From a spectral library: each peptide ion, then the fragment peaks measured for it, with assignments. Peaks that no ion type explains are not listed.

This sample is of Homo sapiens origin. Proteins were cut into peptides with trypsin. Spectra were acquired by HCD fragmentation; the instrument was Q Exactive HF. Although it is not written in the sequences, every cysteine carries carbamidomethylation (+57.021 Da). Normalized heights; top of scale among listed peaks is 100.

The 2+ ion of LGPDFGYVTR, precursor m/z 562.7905
86.097 <100.0> <L/I immonium>
595.320 <36.5> <y5>
742.388 <35.1> <y6>
857.413 <27.8> <y7>
213.087 <22.3> <int PD>
477.738 <21.9> <y8(2+)>
120.081 <21.4> <F immonium>
136.076 <15.1> <Y immonium>
175.119 <14.1> <y1>
1011.490 <13.9> <y9>
270.108 <13.9> <int GPD>
185.092 <10.2> <int PD-CO>
201.123 <9.1> <int VT>
538.299 <7.7> <y4>
143.118 <7.6> <a2>
127.087 <7.5> <int GP-CO>
171.113 <7.1> <b2>
375.234 <6.8> <y3>
954.466 <6.5> <y8>
173.128 <6.1> <int VT-CO>
155.081 <5.9> <int GP>
Confidence in the match: confident

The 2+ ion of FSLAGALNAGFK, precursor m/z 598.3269
86.097 <100.0> <L/I immonium>
120.081 <52.3> <F immonium>
777.425 <34.0> <y8>
848.461 <29.2> <y9>
330.181 <20.0> <b3-H2O>
173.128 <18.6> <int SL-CO>
235.107 <18.2> <b2>
207.112 <15.8> <a2>
129.102 <11.7> <y1-H2O>
201.123 <10.4> <int SL>
961.551 <10.0> <y10>
217.097 <9.7> <b2-H2O>
84.081 <9.1> <K-NH3 immonium>
536.282 <9.0> <y5>
147.112 <6.7> <y1>
157.134 <6.5> <int LA-CO>
649.368 <6.4> <y6>
351.202 <5.9> <y3>
422.239 <5.9> <y4>
720.398 <5.0> <y7>
348.191 <4.8> <b3>
87.056 <4.7> <N immonium>
185.128 <4.6> <int LA>
130.086 <3.4> <y1-NH3>
242.149 <3.1> <int LAG>
Confidence in the match: confident